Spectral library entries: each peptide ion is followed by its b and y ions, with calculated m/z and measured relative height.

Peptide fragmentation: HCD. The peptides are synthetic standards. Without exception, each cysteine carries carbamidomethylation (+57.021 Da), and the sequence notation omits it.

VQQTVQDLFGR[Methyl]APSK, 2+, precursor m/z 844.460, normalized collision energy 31
147.1128 7 <y1>
228.1343 58 <b2>
331.1976 30 <y3>
356.1928 21 <b3>
402.2347 5 <y4>
457.2405 25 <b4>
556.3090 12 <b5>
629.3729 37 <y6>
666.8671 13 <y12++>
730.8964 42 <y13++>
776.4413 42 <y7>
794.9257 19 <y14++>
799.3945 6 <b7>
889.5254 37 <y8>
1004.5524 48 <y9>
1132.6110 100 <y10>
1231.6793 41 <y11>
1286.6852 6 <b11>
1332.7271 46 <y12>
1357.7223 13 <b12>
1460.7856 32 <y13>

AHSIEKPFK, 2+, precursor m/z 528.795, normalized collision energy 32
147.1128 13 <y1>
209.1033 100 <b2>
294.1812 6 <y2>
296.1353 13 <b3>
391.2340 34 <y3>
409.2194 2 <b4>
455.7427 3 <b8++>
493.2769 23 <y8++>
519.3289 11 <y4>
538.2620 5 <b5>
648.3715 6 <y5>
666.3569 3 <b6>
761.4556 10 <y6>
848.4876 50 <y7>
910.4781 2 <b8>

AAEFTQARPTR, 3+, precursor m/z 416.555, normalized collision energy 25
143.0815 16 <b2>
175.1190 3 <y1>
272.1241 3 <b3>
300.6824 3 <y5++>
364.7117 3 <y6++>
373.2194 2 <y3>
415.2356 17 <y7++>
488.7698 53 <y8++>
553.2911 100 <y9++>
588.8096 26 <y10++>

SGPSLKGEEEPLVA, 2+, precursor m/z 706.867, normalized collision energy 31
145.0608 2 <b2>
189.1234 29 <y2>
242.1135 2 <b3>
329.1456 3 <b4>
399.2602 18 <y4>
442.2296 7 <b5>
443.2193 4 <b9++>
507.7405 23 <b10++>
556.2669 100 <b11++>
570.3246 4 <b6>
586.3139 3 <y11++>
612.8090 15 <b12++>
627.3461 2 <b7>
662.3432 3 <b13++>
756.3887 7 <b8>
885.4312 12 <b9>
971.5044 1 <y9>
1014.4738 61 <b10>
1224.6107 35 <b12>

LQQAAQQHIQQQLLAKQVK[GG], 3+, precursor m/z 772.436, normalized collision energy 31
242.1499 100 <b2>
261.1557 47 <y1>
360.2242 32 <y2>
370.2085 30 <b3>
441.2456 11 <b4>
453.2330 4 <b8++>
488.2827 12 <y3>
509.7751 1 <b9++>
512.2827 5 <b5>
573.8044 4 <b10++>
616.3777 35 <y4>
637.8336 15 <b11++>
687.4148 46 <y5>
701.8629 16 <b12++>
705.9250 2 <y11++>
758.4050 12 <b13++>
768.3999 3 <b7>
774.4545 16 <y12++>
800.4988 43 <y6>
814.9470 2 <b14++>
838.4838 4 <y13++>
902.5131 8 <y14++>
905.4588 14 <b8>
913.5829 21 <y7>
938.0316 44 <y15++>
973.5502 71 <y16++>
978.5423 6 <b17++>
1018.5428 8 <b9>
1028.0765 8 <b18++>
1037.5795 72 <y17++>
1041.6415 9 <y8>
1101.6088 4 <y18++>
1146.6014 9 <b10>
1169.7001 7 <y9>
1274.6600 6 <b11>
1297.7587 10 <y10>
1402.7186 2 <b12>
1410.8428 5 <y11>
1547.9016 4 <y12>

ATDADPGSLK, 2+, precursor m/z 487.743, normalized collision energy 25
147.1128 1 <y1>
173.0921 41 <b2>
260.1969 2 <y2>
288.1190 11 <b3>
359.1561 4 <b4>
401.7007 2 <y8++>
404.2504 1 <y4>
452.2245 19 <y9++>
474.1831 6 <b5>
501.3031 62 <y5>
616.3301 18 <y6>
687.3672 26 <y7>
802.3941 100 <y8>
903.4418 5 <y9>